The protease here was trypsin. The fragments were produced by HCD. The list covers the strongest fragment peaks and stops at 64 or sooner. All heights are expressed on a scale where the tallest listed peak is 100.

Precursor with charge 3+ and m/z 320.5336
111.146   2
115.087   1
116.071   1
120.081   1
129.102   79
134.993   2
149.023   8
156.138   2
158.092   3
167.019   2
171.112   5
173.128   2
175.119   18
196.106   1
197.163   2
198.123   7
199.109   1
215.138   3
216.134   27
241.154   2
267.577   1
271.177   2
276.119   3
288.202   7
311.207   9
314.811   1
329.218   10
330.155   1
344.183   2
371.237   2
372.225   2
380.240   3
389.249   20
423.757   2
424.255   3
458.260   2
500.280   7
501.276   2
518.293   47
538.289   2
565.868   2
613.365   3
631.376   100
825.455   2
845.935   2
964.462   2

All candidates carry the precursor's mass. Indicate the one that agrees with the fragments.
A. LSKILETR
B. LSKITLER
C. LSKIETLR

C

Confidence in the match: 99%
Fragment ions:
ion	m/z
y1-NH3	158.092
a2	173.128
y1	175.119
int(SK-H2O)	198.123
int(TL)	215.138
int(SK)	216.134
y2-NH3	271.177
y2	288.202
b3-H2O	311.207
b3	329.218
int(IET)	344.183
y3-H2O	371.237
y3-NH3	372.225
y6 2+	380.240
y3	389.249
y7 2+	423.757
int(SKIE)	458.260
y4-H2O	500.280
y4	518.293
y5-H2O	613.365
y5	631.376